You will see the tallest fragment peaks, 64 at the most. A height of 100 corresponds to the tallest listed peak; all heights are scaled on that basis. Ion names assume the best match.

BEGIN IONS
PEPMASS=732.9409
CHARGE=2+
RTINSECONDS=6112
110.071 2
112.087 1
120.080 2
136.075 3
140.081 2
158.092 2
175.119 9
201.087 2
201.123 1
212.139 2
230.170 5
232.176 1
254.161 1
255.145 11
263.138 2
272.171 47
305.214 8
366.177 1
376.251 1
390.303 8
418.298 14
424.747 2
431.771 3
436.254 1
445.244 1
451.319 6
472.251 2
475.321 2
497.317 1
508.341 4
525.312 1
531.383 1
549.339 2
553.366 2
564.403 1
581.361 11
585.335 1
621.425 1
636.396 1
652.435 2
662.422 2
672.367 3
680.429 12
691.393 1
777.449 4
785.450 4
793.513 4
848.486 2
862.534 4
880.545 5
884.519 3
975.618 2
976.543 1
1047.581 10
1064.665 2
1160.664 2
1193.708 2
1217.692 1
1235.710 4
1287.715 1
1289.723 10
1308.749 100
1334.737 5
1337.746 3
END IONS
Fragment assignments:
175.119 → y1 +R
272.171 → y2 +P
472.251 → y4 +AE
585.335 → y5 +L
672.367 → y6 +S
785.450 → y7 +I
884.519 → y8 +V
1047.581 → y9 +Y
418.298 → b1 +[+304.2071]-I
581.361 → b2 +Y
680.429 → b3 +V
793.513 → b4 +I
880.545 → b5 +S
1064.665 → b7 +LA
1193.708 → b8 +E
158.092 → y1-17
254.161 → y2-18
255.145 → y2-17
662.422 → b3-18
862.534 → b5-18
975.618 → b6-18
390.303 → a1
553.366 → a2
652.435 → a3
201.087 → internal AE
201.123 → internal IS
263.138 → internal YV
112.087 → R-17 immonium
136.075 → Y immonium
305.214 → tag ion
Interpretation: [+304.2071]-IYVISLAEPR
Certainty: 0.99
Also possible: none found
Formula: C62[13C]7H114N14[15N]2O18; Calculated mass: 1463.8673 Da; Matched intensity: 50%; Taxon: Mus musculus; Stretches of unproven order: none

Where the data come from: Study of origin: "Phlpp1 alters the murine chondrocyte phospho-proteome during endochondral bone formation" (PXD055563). The specimen is from Mus musculus. Conditions of this sample: material: chondrocytes; extract: total protein (unenriched); fraction: 04. Protein digestion was performed with trypsin. Instrument of acquisition: Orbitrap Fusion Lumos.